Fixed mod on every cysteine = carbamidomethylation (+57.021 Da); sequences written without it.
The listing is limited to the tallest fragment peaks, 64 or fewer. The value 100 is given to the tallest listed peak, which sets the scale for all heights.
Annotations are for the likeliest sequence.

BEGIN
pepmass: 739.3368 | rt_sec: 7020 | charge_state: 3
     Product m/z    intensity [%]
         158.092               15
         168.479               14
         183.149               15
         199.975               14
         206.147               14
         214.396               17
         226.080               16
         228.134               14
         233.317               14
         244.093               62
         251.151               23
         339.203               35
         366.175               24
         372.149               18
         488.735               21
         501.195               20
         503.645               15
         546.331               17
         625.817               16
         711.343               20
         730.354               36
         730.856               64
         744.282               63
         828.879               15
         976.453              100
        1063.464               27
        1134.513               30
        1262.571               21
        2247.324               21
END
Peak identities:
976.45 y9
488.74 y9++
1134.51 y11
1262.57 y12
244.09 b2
372.15 b3
501.20 b4
744.28 b6
226.08 b2-H2O
339.20 int. PIQ
Possible identities:
* DQQEENPIQASPTAEESSQK - 0.90
Chemical formula: C89H142N26O40 | Intensity explained: 50% | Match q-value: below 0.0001 | From protein: HTH La-type RNA-binding domain-containing protein (TRIADDRAFT_56647, B3RYR2) | Residues: 149-168 | Neutral mass: 2214.989 Da | Order not fixed by the main ion series: D1-Q2, E5-N6, P7-I8, A10-S11, P12-K20

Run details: The origin of the sample is Trichoplax sp. H2. Experimental condition: material: whole animals. Protease for the digest: trypsin. The spectra come from Q Exactive, and fragmentation was by HCD.